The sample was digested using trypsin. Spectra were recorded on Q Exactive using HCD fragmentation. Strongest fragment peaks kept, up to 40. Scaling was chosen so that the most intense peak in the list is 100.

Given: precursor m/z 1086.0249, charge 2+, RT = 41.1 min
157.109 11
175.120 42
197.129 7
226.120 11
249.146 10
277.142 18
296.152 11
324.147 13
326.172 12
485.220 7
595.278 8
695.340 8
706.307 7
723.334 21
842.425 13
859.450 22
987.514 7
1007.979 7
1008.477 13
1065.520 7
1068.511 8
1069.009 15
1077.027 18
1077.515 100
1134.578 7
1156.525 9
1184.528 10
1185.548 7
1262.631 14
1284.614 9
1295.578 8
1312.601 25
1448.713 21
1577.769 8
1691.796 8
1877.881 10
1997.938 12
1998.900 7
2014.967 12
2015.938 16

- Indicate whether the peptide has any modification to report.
  No, there is none to report.

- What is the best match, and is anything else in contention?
  RHWNEWGAFQPQMQSLR
Assignment confidence: high

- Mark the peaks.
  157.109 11 y1-H2O+
175.120 42 y1+
197.129 7 unassigned
226.120 11 QP internal
249.146 10 unassigned
277.142 18 b2-NH3+
296.152 11 HW-CO internal
324.147 13 HW internal
326.172 12 unassigned
485.220 7 QPQM internal
595.278 8 unassigned
695.340 8 a5+
706.307 7 b5-NH3+
723.334 21 b5+
842.425 13 y7-NH3+
859.450 22 y7+
987.514 7 y8+
1007.979 7 y16++
1008.477 13 y16++ M+1
1065.520 7 unassigned
1068.511 8 unassigned
1069.009 15 unassigned
1077.027 18 p-H2O++
1077.515 100 p-NH3++
1134.578 7 y9+
1156.525 9 unassigned
1184.528 10 b9+
1185.548 7 unassigned
1262.631 14 y11+
1284.614 9 a10+
1295.578 8 b10-NH3+
1312.601 25 b10+
1448.713 21 y12+
1577.769 8 y13+
1691.796 8 y14+
1877.881 10 y15+
1997.938 12 y16-NH3+
1998.900 7 unassigned
2014.967 12 y16+
2015.938 16 unassigned

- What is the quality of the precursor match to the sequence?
  Compared with the calculated m/z (1086.0212), the error amounts to +3.4 ppm.

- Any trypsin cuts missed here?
  The peptide has 1, after R1.

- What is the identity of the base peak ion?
  The ion observed at m/z 1077.515 is p-NH3++. It represents the whole peptide after loss of ammonia.

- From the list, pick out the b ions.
  b5, b9 and b10.